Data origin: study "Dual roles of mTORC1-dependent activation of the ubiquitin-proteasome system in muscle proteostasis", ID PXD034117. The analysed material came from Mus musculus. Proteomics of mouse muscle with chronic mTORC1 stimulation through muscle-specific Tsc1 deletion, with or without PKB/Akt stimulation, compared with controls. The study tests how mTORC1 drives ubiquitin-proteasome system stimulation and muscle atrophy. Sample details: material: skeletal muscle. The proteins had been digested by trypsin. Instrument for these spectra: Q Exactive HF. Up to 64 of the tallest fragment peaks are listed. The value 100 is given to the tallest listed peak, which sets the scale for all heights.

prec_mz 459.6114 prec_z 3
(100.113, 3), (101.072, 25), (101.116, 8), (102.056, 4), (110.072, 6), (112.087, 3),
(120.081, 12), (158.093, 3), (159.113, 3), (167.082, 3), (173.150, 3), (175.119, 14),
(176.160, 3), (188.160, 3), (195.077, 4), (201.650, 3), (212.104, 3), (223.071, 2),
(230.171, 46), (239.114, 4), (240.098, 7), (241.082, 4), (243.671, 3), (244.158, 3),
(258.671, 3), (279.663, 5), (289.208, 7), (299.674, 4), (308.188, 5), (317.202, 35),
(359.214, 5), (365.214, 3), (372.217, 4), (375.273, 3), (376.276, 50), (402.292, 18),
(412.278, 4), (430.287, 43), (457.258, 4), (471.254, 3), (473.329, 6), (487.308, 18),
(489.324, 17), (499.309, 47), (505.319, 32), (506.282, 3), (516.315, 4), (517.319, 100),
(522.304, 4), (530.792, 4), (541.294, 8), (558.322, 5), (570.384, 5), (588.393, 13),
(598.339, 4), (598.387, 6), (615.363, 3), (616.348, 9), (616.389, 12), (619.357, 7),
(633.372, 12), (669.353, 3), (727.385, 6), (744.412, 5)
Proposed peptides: {"(+229.16)-SISVQQEK(+229.16)": "99%"}
Formula: C54[13C]8H107N13[15N]2O19 | Theoretical neutral mass: 1375.8077 Da | Precursor mass error: +3.4 ppm | Cleavages seen: 7 of 7 | Protein's organism: Mus musculus | Neutral mass: 1375.812 Da | Order not shown by the fragments: none
Interpreted peaks:
- y1, 376.28
- y2, 505.32
- y3, 633.37
- b1, 317.20
- b2, 430.29
- b3, 517.32
- b4, 616.39
- y2-H2O, 487.31
- y2-H2O++, 244.16
- y3-H2O, 615.36
- y3-NH3, 616.35
- y3-H2O++, 308.19
- y4-NH3, 744.41
- y4-H2O++, 372.22
- y7-NH3++, 522.30
- b2-H2O, 412.28
- b3-H2O, 499.31
- a1, 289.21
- a2, 402.29
- a3, 489.32
- a4, 588.39
- imm Q, 101.07
- imm E, 102.06
- tag ion, 230.17